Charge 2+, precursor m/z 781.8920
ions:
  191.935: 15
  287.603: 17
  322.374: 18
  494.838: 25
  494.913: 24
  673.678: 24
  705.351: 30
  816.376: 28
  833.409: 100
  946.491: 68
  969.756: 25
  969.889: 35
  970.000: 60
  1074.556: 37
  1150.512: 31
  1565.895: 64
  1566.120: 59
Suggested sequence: NSSSLQIQSSQQQK
Assignment confidence: strong, 90%
Mods: none
Elemental formula: C62H107N21O26
Error: -0.1 ppm
Share of listed intensity explained: 40%
Protein's organism: Spironucleus salmonicida
Stretches of unproven order: N1-L5, S9-K14
Interpreted peaks: 705.35 y6, 816.38 y7-17, 833.41 y7, 946.49 y8, 1074.56 y9

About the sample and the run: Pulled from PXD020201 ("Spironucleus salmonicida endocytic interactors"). Source species: Spironucleus salmonicida. Sample conditions: extract: native anti-HA co-immunoprecipitation eluate. The digestion used trypsin. Mass spectrometer used: Orbitrap Fusion Lumos.